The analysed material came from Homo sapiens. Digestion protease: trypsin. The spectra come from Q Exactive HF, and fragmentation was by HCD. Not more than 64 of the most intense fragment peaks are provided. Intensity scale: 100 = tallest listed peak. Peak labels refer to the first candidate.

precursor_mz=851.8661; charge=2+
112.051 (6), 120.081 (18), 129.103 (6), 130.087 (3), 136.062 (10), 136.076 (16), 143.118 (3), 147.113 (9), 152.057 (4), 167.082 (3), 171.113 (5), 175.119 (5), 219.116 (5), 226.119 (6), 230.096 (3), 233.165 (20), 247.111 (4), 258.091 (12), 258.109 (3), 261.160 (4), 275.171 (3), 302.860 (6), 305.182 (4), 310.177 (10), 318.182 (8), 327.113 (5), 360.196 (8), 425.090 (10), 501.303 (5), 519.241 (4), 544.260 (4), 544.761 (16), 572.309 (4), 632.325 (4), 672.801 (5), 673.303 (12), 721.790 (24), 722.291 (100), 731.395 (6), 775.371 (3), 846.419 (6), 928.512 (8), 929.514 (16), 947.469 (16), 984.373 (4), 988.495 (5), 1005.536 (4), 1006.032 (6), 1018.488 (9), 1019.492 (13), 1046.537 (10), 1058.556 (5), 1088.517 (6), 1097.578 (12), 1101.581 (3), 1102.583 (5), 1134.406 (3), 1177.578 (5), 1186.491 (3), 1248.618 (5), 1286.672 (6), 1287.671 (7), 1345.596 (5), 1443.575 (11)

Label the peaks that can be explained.
120.081 imm F, 129.103 y1-H2O, 130.087 y1-NH3, 136.076 imm Y, 147.113 y1, 233.165 a2, 261.160 b2, 310.177 y2, 425.090 int. PC[Carbamidomethyl]S[Phospho], 544.260 y9-H3PO4 2+, 572.309 y4, 672.801 y11-H3PO4 2+, 721.790 y11 2+, 1018.488 y8

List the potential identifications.
FIPC[Carbamidomethyl]S[Phospho]PFSDYVYK (firm)

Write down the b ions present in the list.
b2.

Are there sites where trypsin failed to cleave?
No.

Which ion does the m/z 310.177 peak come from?
At m/z 310.177: y2, corresponding to the last 2 residues (YK), charge 1+.